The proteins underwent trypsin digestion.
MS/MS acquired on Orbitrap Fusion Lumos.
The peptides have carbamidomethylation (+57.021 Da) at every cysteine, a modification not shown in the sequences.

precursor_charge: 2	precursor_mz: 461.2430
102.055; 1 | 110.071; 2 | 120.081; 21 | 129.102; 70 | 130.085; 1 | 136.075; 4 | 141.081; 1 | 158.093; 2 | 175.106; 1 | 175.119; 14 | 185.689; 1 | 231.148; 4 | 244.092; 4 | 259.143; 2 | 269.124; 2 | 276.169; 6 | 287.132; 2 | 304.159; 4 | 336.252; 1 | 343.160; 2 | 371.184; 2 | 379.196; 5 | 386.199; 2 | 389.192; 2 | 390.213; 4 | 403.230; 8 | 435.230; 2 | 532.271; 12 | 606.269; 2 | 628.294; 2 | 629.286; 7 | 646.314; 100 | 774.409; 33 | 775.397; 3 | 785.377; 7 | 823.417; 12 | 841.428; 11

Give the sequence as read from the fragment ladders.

The neutral mass calculated from the precursor m/z 461.2430 and charge 2+ is 920.471 Da.

y ions: C-terminus first, starting mass water plus a proton (19.018):
y1 175.119: +156.101 = R
y2 304.159: +129.040 = E
y3 403.230: +99.071 = V
y4 532.271: +129.041 = E
y5 646.314: +114.043 = N
y6 774.409: +128.095 = K
Taking the last y ion from MH+ leaves 147.07 = F

Series: b; read from: N-terminus; start: a proton (1.007):
b2 276.169: +275.162 = a mass that would fit F + K
b3 390.213: +114.044 = N

The peptide comes out as FKNEVER, calculated mass 920.472 Da.

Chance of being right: 99%
Assigned peaks: y1+ = 175.119 | y2+ = 304.159 | y3+ = 403.230 | y4+ = 532.271 | y5+ = 646.314 | y6+ = 774.409 | b2+ = 276.169 | b3+ = 390.213 | y1-NH3+ = 158.093 | y2-NH3+ = 287.132 | y3-NH3+ = 386.199 | y5-NH3+ = 629.286 | y6-NH3++ = 379.196 | b2-NH3+ = 259.143 | internal NE = 244.092 | internal NEV = 343.160 | imm. E = 102.055 | imm. F = 120.081